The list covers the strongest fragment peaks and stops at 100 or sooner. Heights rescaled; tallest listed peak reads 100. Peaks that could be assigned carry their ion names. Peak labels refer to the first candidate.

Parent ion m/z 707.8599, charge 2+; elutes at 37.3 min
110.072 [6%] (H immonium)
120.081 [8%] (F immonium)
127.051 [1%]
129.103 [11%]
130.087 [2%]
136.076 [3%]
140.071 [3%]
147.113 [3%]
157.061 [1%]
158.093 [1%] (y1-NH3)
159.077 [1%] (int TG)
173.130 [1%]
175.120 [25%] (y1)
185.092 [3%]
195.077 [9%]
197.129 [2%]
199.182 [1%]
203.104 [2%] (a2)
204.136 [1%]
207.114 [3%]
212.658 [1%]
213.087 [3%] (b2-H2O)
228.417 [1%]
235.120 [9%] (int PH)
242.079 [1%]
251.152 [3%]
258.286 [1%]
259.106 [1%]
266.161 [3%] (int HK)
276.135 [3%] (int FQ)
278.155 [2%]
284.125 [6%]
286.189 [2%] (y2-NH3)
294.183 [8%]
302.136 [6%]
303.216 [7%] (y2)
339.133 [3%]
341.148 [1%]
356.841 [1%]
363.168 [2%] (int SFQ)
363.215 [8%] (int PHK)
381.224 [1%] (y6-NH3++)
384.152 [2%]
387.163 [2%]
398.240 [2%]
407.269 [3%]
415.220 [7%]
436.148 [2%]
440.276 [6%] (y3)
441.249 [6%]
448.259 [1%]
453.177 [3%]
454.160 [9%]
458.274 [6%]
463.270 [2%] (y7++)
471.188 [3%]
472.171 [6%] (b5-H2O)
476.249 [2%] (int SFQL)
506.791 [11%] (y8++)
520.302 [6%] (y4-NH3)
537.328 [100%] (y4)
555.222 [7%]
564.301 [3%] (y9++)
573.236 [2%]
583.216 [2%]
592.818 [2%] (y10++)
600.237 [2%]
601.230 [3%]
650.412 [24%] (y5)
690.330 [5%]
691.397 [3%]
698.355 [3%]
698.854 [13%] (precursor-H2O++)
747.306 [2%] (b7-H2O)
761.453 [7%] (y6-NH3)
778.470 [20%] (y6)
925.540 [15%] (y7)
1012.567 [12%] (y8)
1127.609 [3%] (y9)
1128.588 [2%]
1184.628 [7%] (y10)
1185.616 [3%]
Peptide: ETGN[Deamidated]SFQLPHKR (prob. 99%)
Chemical formula: C61H95N19O20 | Protein match: Insulin-like peptide INSL5 (INSL5, Q9Y5Q6) | Residues: 60-71 | Taxon: Homo sapiens | Precursor neutral mass: 1413.705 Da | Order not shown by the fragments: E1-T2

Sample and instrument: The sample under study is from Homo sapiens. The data were collected using HCD fragmentation.